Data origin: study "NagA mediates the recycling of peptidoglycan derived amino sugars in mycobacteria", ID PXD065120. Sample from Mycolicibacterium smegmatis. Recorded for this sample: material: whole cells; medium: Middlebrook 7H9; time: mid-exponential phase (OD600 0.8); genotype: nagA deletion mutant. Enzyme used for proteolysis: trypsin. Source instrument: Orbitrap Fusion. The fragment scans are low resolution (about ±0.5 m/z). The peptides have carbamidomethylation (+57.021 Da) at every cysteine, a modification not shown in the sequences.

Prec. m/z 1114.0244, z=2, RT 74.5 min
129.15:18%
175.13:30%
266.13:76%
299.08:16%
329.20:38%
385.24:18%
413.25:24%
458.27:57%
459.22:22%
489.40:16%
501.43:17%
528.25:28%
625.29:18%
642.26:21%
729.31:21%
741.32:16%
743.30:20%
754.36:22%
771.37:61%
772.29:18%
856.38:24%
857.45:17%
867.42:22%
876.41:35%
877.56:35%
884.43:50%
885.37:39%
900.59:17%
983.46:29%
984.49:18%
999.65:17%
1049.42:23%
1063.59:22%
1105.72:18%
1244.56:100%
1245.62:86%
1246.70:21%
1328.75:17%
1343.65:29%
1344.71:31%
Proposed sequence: AGHFDNEIVPVGDFGVDEGPR [firm, 99%]
Mods: none; Error: +0.0 ppm; Explained intensity: 78%; Cleavages seen: 13 of 20; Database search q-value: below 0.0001; Protein match: Acetyl-CoA acetyltransferase (MSMEG_6008, A0R4Z5); Species: Mycolicibacterium smegmatis; Observed mass: 2226.034 Da; Order taken from the database: A1-G2, P10-D13, G15-D17, G19-P20
Peak assignments:
ion	m/z
y(12)	1244.56
y(12) M+1	1245.62
b(3)	266.13
b(7)	771.37
y(4)	458.27
b(8)	884.43
y(3)	329.20
y(8)	876.41
y(13) M+1	1344.71
y(1)	175.13
y(13)	1343.65
b(9)	983.46
b(5)	528.25
b(4)	413.25
a(8)	856.38
b(7)-NH3	754.36
y(4) M+1	459.22
b(10)-NH3	1063.59
b(8)-NH3	867.42
y(7)	729.31
b(6)	642.26
a(7)	743.30
b(9) M+1	984.49
b(6)-NH3	625.29
b(7) M+1	772.29
a(4)	385.24
b(2)	129.15